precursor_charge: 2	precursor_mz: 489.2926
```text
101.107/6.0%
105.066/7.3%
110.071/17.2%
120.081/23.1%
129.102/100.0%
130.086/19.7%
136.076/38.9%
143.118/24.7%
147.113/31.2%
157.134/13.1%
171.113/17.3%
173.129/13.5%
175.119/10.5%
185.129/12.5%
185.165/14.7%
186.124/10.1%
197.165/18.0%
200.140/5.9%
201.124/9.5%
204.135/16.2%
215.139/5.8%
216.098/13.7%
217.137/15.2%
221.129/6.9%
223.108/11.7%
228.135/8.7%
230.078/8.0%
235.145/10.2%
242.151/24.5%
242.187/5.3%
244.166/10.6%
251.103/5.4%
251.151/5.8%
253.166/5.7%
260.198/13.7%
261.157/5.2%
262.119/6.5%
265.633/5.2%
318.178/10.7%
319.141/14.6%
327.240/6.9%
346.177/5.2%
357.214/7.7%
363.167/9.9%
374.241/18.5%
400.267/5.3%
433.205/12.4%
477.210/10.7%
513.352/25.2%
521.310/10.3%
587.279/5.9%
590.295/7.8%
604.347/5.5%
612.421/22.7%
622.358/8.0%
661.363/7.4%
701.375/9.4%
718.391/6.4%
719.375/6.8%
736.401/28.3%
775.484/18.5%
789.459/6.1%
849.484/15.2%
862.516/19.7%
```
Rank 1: KINTFNLK
Est. probability: 0.99
Molecular formula: C45H76N12O12 | Calculated monoisotopic mass: 976.5706 Da | Intensity explained: 38%
Fragment matches:
  101.107 a1+
  120.081 immonium F
  129.102 y1-H2O+
  130.086 y1-NH3+
  147.113 y1+
  242.187 b2+
  260.198 y2+
  261.157 y4++
  357.214 y3-NH3+
  363.167 internal NTF
  374.241 y3+
  477.210 internal NTFN
  521.310 y4+
  604.347 b5+
  622.358 y5+
  718.391 b6+
  719.375 y6-NH3+
  736.401 y6+
  849.484 y7+
Likely co-fragmented peptide: LSYVIRPK/2 at m/z 488.30, with b2+ 201.124, y2+ 244.166, y3+ 400.267, y4+ 513.352, y5+ 612.421, y6+ 775.484, y7+ 862.516

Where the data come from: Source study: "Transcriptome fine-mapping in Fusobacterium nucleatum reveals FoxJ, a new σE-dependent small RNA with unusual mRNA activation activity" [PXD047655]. The material is from Fusobacterium nucleatum subsp. nucleatum ATCC 23726. Conditions of this sample: strain: ATCC 23726; material: cells; genome: NZ_CP028109.1. The digesting enzyme was trypsin. Which instrument and fragmentation? Orbitrap Fusion and HCD.